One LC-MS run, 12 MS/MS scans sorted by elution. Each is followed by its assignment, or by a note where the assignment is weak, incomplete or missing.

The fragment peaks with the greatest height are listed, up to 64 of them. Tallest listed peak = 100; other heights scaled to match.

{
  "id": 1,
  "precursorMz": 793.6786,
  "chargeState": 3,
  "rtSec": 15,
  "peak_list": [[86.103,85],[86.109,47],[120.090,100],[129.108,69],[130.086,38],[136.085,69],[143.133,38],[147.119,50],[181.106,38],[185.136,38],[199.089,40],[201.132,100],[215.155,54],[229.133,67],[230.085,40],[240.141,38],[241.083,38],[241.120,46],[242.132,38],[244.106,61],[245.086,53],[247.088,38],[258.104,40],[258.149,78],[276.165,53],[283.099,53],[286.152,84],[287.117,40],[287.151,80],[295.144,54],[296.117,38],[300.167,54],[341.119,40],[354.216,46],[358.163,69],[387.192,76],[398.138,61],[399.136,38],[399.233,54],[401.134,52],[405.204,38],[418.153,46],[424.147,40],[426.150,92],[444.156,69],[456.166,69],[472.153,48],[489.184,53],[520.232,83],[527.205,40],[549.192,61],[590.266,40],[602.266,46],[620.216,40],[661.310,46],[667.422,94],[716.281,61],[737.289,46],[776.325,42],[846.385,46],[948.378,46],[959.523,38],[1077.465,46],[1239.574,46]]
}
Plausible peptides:
- MDGNMAILEDIVEGN[Deamidated]DAANEEK (confidence 0.55)
- MDGNMAILEDIVEGNDAAN[Deamidated]EEK (confidence 0.40)
Same sequence; the site is what is uncertain.
Assigned peaks (first sequence): 258.149 y2-H2O+, 387.192 y3-H2O+, 358.163 int. LED, 549.192 b5+, 716.281 b7-NH3+, 276.165 y2+, 661.310 y6+, 846.385 b8+, 1077.465 y10+, 418.153 b4+, 948.378 y9+, 776.325 y7+, 590.266 y5+, 258.104 int. DAA, 620.216 b6+, 130.086 y1-NH3+, 405.204 y3+

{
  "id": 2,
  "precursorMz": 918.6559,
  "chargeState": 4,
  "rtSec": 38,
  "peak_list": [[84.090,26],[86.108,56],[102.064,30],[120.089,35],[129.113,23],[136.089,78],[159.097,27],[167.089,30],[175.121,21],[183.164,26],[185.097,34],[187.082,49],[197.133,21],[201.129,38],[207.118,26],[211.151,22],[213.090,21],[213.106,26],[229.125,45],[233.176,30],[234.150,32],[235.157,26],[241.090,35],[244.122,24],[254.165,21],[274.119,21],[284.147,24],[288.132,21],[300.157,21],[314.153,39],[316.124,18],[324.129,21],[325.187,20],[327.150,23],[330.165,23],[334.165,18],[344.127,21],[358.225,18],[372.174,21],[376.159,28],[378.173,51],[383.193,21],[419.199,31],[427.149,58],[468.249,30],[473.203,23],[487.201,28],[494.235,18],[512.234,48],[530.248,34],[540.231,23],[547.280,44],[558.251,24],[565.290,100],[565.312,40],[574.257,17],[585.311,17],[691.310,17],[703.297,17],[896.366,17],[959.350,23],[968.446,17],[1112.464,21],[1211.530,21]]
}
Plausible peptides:
- EEEGIYVDITTGEPLFSSADKYDSGC[Carbamidomethyl]GWPSFSK (confidence 0.90)
Assigned peaks: 565.290 y5+, 427.149 b4-H2O+, 378.173 int. YVD, 547.280 y5-H2O+, 241.090 b2-H2O+, 530.248 a5+, 234.150 y2+, 419.199 int. PSFS, 468.249 y4+, 558.251 b5+, 330.165 int. DIT, 540.231 b5-H2O+, 1112.464 y10+, 1211.530 y22++, 300.157 int. EGI, 968.446 y8+, 703.297 b6-H2O+, 896.366 y16++

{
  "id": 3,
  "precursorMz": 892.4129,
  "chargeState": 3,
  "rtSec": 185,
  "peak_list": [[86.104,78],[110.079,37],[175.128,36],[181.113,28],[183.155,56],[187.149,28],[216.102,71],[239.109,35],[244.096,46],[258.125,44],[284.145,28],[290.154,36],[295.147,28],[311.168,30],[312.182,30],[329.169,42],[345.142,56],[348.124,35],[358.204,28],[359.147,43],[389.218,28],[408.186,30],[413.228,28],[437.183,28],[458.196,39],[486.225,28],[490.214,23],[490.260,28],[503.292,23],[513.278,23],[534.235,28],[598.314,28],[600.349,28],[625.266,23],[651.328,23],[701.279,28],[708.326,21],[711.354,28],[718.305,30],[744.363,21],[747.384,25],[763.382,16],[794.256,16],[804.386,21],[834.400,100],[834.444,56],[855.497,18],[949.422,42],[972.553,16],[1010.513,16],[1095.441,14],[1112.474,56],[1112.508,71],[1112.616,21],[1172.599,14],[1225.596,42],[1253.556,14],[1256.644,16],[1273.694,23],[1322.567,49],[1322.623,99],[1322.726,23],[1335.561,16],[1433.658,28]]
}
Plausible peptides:
- ITNEMFIQM[Oxidation]TQPIYDSLMNVDR (confidence 0.50)
- ITNEM[Oxidation]FIQMTQPIYDSLMNVDR (confidence 0.35)
Same sequence; the site is what is uncertain.
Assigned peaks (first sequence): 834.400 y7+, 1322.623 y11+, 1112.508 y9+, 345.142 int. TNE, 329.169 b3+, 949.422 y8+, 1225.596 b10+, 290.154 y2+, 311.168 b3-H2O+, 718.305 b6-H2O+, 187.149 a2+, 389.218 y3+, 486.225 y4-NH3+, 1433.658 b12-NH3+, 747.384 y6+, 1335.561 b11-H2O+, 1095.441 y9-NH3+

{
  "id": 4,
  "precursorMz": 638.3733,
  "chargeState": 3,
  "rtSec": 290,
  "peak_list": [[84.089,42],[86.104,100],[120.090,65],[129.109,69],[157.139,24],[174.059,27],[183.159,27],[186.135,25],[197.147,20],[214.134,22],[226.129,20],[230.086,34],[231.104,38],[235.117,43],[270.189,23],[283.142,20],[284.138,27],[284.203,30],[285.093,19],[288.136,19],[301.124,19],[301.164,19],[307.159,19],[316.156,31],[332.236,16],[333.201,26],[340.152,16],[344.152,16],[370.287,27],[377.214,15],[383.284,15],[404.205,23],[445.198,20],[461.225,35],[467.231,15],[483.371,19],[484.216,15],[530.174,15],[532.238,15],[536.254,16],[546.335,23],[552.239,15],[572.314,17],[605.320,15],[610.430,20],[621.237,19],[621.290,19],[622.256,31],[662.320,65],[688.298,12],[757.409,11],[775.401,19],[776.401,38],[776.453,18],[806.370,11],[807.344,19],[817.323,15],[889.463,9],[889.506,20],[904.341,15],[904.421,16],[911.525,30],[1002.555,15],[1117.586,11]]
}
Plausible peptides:
- KVGILVWDLITEVN[Deamidated]GKK (confidence 0.55)
Assigned peaks: 776.401 y7+, 911.525 b8+, 546.335 y5+, 610.430 b6+, 889.506 y8+, 332.236 y3+, 1002.555 y9+, 1117.586 y10+

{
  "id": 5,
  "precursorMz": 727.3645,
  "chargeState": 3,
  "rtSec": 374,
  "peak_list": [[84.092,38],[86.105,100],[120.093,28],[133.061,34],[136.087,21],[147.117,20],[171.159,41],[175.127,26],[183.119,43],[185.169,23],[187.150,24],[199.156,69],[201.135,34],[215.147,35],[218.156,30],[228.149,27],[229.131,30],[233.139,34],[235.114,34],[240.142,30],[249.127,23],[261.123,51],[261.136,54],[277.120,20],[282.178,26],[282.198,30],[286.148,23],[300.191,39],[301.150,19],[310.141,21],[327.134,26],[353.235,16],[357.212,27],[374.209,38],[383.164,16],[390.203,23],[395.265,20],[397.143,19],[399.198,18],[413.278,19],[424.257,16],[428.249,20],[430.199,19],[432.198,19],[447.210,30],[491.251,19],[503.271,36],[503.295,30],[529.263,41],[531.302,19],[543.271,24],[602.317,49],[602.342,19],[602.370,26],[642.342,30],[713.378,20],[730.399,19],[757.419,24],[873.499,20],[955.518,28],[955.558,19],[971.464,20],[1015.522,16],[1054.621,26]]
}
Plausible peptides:
- DEVPYLILETDC[Carbamidomethyl]QVGDIAK at M+2 (confidence 0.85)
Assigned peaks: 503.271 y5+, 218.156 y2+, 713.378 y7-NH3+, 147.117 y1+, 428.249 y4-H2O+, 730.399 y7+, 602.342 y6+

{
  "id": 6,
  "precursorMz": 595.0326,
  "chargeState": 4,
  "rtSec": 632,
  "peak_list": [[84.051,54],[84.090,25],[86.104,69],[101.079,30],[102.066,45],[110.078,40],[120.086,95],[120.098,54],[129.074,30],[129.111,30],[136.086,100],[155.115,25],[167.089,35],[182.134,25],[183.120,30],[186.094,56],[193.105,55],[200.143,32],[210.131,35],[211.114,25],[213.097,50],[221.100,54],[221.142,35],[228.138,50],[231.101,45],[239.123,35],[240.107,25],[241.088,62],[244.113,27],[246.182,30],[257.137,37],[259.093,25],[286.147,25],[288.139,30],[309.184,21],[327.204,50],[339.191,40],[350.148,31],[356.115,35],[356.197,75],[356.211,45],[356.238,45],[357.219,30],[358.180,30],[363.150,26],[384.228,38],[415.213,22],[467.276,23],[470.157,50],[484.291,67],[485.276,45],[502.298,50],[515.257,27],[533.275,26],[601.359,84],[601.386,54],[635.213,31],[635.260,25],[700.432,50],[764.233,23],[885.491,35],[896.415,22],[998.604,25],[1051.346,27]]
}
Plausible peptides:
- EEDGGFM[Oxidation]TFGYELGQVVQQVK (confidence 0.90)
Assigned peaks: 601.359 y5+, 356.197 int. VQQ, 484.291 y4-H2O+, 241.088 b2-H2O+, 327.204 int. QVV, 470.157 b5-H2O+, 502.298 y4+, 700.432 y6+, 231.101 a2+, 485.276 y4-NH3+, 384.228 int. GQVV, 356.115 b3-H2O+, 885.491 y8+, 635.213 b6+, 246.182 y2+, 357.219 y3-NH3+, 998.604 y9+, 259.093 b2+, 764.233 b7-H2O+

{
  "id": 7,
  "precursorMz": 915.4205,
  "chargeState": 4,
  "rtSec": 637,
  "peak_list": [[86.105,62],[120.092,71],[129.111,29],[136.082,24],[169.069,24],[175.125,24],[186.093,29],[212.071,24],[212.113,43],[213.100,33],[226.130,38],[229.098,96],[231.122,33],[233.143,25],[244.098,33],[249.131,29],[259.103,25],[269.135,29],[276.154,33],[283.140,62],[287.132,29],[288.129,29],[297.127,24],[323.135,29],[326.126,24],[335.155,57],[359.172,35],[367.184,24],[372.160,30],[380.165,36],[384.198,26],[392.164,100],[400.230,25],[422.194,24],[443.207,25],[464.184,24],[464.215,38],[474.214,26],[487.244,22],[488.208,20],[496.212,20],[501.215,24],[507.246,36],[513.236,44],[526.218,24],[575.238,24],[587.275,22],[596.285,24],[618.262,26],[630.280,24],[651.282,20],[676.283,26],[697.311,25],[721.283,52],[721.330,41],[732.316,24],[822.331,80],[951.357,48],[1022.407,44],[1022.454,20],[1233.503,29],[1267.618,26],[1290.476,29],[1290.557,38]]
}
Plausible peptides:
- NNYILMVEGGIPKGTEYFLTQGPNAETGAEEC[Carbamidomethyl]R (confidence 0.85)
Assigned peaks: 392.164 b3+, 229.098 b2+, 822.331 y7+, 283.140 int. QGP, 335.155 y2+, 721.283 y6+, 951.357 y8+, 1022.407 y9+, 513.236 int. PNAET, 1290.557 y12+, 244.098 int. EGG, 1233.503 y11+, 129.111 R immonium, 287.132 int. TQG, 575.238 y4-H2O+, 175.125 y1+, 212.071 b2-NH3+, 297.127 y4++, 464.184 y3+, 732.316 b6-NH3+, 487.244 b4-H2O+, 488.208 b4-NH3+

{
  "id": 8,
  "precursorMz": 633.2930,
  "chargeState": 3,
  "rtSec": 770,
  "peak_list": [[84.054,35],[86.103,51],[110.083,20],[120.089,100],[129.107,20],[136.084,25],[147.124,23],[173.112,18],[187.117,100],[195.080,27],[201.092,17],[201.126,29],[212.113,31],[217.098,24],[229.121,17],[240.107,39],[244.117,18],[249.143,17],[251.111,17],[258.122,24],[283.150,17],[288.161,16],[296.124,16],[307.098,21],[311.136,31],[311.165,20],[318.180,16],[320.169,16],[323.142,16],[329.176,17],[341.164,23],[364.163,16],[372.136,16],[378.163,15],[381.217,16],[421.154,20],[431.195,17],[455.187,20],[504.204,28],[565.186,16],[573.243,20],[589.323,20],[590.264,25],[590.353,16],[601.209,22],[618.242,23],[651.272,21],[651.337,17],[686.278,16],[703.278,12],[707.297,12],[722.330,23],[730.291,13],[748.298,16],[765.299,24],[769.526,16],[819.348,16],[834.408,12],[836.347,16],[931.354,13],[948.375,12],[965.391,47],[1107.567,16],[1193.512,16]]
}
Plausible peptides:
- NPENYFAEVEQAAFTPA (confidence 0.99)
Assigned peaks: 965.391 b8+, 195.080 b2-NH3+, 765.299 b6+, 618.242 b5+, 601.209 b5-NH3+, 455.187 b4+, 288.161 y3+, 748.298 b6-NH3+, 323.142 b3-H2O+, 819.348 b7-NH3+, 836.347 b7+, 1193.512 b10+, 834.408 y8+, 948.375 b8-NH3+

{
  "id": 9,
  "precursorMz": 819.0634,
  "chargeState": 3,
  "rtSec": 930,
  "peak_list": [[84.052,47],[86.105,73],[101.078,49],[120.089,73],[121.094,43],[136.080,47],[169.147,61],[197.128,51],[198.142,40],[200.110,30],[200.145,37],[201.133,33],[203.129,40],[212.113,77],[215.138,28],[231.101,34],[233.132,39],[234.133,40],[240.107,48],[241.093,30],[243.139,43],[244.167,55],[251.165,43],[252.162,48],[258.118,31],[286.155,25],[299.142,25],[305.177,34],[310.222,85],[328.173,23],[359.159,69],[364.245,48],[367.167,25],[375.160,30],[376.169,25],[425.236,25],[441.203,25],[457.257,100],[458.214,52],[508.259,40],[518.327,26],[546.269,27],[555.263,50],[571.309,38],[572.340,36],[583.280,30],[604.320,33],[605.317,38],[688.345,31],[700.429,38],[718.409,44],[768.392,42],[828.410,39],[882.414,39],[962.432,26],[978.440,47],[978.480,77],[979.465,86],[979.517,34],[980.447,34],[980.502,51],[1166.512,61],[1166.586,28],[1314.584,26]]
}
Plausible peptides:
- TEQVLEQIAQFGMPN[Deamidated]YFGPQR at M+1 (confidence 0.80)
Assigned peaks: 457.257 y4+, 979.465 y8+, 359.159 b3+, 458.214 b4+, 882.414 y7+, 828.410 b7+, 605.317 y5+ M+1, 571.309 b5+, 231.101 b2+, 604.320 y5+, 962.432 y8-NH3+, 1314.584 y11+, 286.155 y2-NH3+, 441.203 b4-NH3+

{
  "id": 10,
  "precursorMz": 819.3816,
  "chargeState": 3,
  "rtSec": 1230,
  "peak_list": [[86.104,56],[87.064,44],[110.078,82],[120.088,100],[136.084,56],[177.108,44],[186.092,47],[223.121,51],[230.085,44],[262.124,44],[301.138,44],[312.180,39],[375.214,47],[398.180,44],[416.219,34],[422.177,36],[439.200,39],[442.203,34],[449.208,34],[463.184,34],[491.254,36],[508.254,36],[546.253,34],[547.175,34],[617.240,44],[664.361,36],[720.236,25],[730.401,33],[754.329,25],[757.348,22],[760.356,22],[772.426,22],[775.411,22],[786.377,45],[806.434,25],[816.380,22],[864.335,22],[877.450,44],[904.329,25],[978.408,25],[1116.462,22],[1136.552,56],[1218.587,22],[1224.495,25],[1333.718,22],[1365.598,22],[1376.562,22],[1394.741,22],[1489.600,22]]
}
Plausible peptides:
- AQGNLSEYDILDMQFALEQNR at M+1 (confidence 0.75)
- AQGN[Deamidated]LSEYDILDMQFALEQNR (confidence 0.05)
Either deamidation, or the instrument picked a heavier isotope.
Assigned peaks (first sequence): 1136.552 y9+, 877.450 y7+, 546.253 y4+, 730.401 y6+, 978.408 b9+

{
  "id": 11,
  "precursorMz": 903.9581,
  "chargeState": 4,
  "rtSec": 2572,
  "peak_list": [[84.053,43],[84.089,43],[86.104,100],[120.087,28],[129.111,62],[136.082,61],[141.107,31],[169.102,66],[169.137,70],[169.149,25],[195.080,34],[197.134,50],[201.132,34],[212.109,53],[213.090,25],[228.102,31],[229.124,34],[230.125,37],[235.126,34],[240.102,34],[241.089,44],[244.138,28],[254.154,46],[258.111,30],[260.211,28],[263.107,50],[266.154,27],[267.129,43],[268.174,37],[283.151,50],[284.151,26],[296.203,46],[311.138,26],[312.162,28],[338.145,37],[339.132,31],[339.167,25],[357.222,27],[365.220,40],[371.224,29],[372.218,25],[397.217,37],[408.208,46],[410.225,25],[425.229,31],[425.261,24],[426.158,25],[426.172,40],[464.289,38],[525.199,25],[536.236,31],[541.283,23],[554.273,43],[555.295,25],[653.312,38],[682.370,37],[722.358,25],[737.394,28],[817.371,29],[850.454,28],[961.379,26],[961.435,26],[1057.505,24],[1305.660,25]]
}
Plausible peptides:
- WAPEVDGEILINDSALTTPLKPGHYTIMPSAFK at M+1 (confidence 0.30)
- WAPEVDGEILIN[Deamidated]DSALTTPLKPGHYTIMPSAFK (confidence 0.20)
Either deamidation, or the instrument picked a heavier isotope.
Assigned peaks (first sequence): 365.220 y3+, 230.125 a2+, 397.217 y7++, 266.154 y5-H2O++, 1057.505 y9+

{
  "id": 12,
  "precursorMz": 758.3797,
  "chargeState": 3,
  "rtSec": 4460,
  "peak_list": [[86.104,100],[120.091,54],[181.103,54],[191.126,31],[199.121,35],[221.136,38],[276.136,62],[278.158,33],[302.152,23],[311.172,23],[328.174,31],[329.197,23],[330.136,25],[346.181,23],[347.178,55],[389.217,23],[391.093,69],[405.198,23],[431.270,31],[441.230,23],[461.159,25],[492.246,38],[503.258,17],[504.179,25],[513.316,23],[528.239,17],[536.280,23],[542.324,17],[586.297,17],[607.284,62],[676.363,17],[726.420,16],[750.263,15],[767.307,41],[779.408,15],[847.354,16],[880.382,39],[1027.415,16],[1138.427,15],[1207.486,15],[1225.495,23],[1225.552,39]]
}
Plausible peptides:
- AFQFLGLSALPTFIC[Carbamidomethyl]N[Deamidated]DVMK (confidence 0.90)
Assigned peaks: 391.093 int. C[Carbamidomethyl]N[Deamidated]D, 607.284 y5+, 347.178 b3+, 767.307 y6+, 880.382 y7+, 1225.552 y10+, 492.246 y4+, 278.158 y2+, 431.270 int. FLGL, 330.136 b3-NH3+, 504.179 int. IC[Carbamidomethyl]N[Deamidated]D, 346.181 int. PTF, 389.217 int. QFL, 536.280 int. FQFL, 750.263 y6-NH3+

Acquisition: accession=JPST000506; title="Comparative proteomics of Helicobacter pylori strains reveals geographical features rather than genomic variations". Recorded for this sample: organism: Helicobacter pylori. Digest: trypsin.